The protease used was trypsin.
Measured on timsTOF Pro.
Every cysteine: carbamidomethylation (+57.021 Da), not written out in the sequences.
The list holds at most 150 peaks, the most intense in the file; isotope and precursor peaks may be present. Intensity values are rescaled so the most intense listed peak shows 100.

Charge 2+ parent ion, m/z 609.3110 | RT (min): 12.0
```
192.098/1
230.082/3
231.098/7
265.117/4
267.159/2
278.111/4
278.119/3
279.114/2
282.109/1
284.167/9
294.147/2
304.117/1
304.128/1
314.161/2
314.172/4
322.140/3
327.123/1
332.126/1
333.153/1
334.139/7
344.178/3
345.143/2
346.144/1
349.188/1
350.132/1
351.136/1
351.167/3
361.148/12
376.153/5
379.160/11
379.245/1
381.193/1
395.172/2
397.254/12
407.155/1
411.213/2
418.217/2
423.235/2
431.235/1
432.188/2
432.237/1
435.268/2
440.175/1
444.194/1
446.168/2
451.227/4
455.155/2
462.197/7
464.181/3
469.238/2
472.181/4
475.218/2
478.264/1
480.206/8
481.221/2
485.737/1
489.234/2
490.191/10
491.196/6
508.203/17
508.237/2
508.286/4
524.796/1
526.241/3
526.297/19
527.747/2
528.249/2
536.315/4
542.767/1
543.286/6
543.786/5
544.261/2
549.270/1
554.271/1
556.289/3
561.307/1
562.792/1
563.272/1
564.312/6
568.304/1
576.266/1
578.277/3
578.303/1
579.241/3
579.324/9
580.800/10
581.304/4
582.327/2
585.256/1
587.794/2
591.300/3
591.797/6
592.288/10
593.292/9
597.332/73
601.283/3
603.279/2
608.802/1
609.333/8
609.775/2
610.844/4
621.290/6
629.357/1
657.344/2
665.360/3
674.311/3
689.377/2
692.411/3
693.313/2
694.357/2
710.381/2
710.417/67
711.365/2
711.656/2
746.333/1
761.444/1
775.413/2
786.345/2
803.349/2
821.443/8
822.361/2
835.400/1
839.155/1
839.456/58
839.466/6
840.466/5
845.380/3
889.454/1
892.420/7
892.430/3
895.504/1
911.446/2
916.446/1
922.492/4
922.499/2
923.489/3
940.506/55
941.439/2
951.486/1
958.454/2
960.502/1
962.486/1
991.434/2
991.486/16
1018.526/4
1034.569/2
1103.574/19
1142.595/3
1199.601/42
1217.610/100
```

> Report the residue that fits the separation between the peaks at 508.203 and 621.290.
Gap of 113.087 observed, consistent with residue mass 113.084 for leucine or isoleucine (L/I).

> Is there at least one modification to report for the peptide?
No modification to report.

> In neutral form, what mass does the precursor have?
The value is 1216.607 Da, the product of (m/z − 1.00728) and 2.

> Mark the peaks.
397.254 = y3 +LHK; 526.297 = y4 +E; 597.332 = y5 +A; 710.417 = y6 +I; 839.466 = y7 +E; 940.506 = y8 +T; 1103.574 = y9 +Y; 580.800 = y10 2+ +G; 278.111 = b3 +GGY; 379.160 = b4 +T; 508.203 = b5 +E; 621.290 = b6 +I; 379.245 = y3-H2O; 508.286 = y4-H2O; 579.324 = y5-H2O; 692.411 = y6-H2O; 821.443 = y7-H2O; 922.499 = y8-H2O; 543.286 = y9-H2O 2+; 361.148 = b4-H2O; 490.191 = b5-H2O; 603.279 = b6-H2O; 674.311 = b7-H2O; 803.349 = b8-H2O; 916.446 = b9-H2O; 351.167 = a4; 480.206 = a5; 593.292 = a6; 1217.610 = precursor; 231.098 = int(TE); 265.117 = int(YT); 304.128 = int(GYT-H2O); 314.172 = int(EIA); 322.140 = int(GYT); 344.178 = int(TEI); 451.227 = int(AELH); 279.114 = b3 isotope; 491.196 = b5-H2O isotope; 543.786 = y9-H2O 2+ isotope; 581.304 = y10 2+ isotope; 840.466 = y7 isotope

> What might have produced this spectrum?
GGYTEIAELHK (99%)

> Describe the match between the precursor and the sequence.
m/z (calc) = 609.3117; error = -1.1 ppm.

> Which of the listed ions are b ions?
b3, b4, b5 and b6.

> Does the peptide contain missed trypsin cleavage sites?
No, none.

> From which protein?
Monothiol glutaredoxin-7 (GRX7, P38068), residues 166 to 176.